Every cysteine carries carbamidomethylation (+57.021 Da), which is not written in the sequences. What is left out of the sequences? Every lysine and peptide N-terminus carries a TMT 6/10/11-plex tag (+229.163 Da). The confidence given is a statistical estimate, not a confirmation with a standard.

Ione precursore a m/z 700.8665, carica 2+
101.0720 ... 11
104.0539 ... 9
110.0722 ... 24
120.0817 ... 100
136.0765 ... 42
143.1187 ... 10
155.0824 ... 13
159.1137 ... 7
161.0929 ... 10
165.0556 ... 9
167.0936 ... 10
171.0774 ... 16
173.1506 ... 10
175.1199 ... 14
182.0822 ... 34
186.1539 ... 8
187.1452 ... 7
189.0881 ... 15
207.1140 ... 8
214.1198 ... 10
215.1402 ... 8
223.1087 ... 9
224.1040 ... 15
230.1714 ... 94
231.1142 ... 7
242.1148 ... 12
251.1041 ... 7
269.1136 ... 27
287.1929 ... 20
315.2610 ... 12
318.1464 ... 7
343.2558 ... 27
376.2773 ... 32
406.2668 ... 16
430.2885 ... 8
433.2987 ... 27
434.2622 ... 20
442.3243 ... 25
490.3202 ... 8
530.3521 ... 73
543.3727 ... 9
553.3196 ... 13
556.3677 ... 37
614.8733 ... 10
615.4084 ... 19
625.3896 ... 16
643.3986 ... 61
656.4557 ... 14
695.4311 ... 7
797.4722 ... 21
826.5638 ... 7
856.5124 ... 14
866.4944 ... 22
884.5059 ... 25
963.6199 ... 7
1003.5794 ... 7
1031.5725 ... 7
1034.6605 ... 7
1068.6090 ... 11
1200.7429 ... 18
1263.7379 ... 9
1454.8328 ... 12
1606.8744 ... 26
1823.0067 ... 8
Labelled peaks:
| m/z | ion |
|---|---|
| 182.0822 | y1 +Y |
| 269.1136 | y2 +S |
| 343.2558 | b1 +L |
| 442.3243 | b2 +V |
| 556.3677 | b3 +N |
| 643.3986 | b4 +S |
| 797.4722 | b6 +PG |
| 884.5059 | b7 +S |
| 1031.5725 | b8 +F |
| 251.1041 | y2-H2O |
| 625.3896 | b4-H2O |
| 866.4944 | b7-H2O |
| 315.2610 | a1 |
| 615.4084 | a4 |
| 856.5124 | a7 |
| 1003.5794 | a8 |
| 224.1040 | internal SPG-H2O |
| 242.1148 | internal SPG |
| 120.0817 | immonium F |
| 136.0765 | immonium Y |
| 230.1714 | cleaved tag |
First choice: LVNSPGSFTSY
Probability correct: 0.99
Other possibilities: -
Molecular formula: C61[13C]4H98N13[15N]O20
Calculated mass: 1399.7186 Da
Explained intensity: 52%
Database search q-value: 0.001
Protein: ABC transporter substrate-binding protein (H16_A2642, Q0K8E7)
Residues: 136-146
Taxon: Cupriavidus necator

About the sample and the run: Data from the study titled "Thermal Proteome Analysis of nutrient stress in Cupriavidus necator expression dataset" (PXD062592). Origin (species): Cupriavidus necator H16. Recorded for this sample: strain: H16; material: cells. Digestion protease: trypsin. Measurements were performed with Q Exactive as the instrument. Where isotope peaks gave a fragment's charge, it was converted to its singly charged m/z.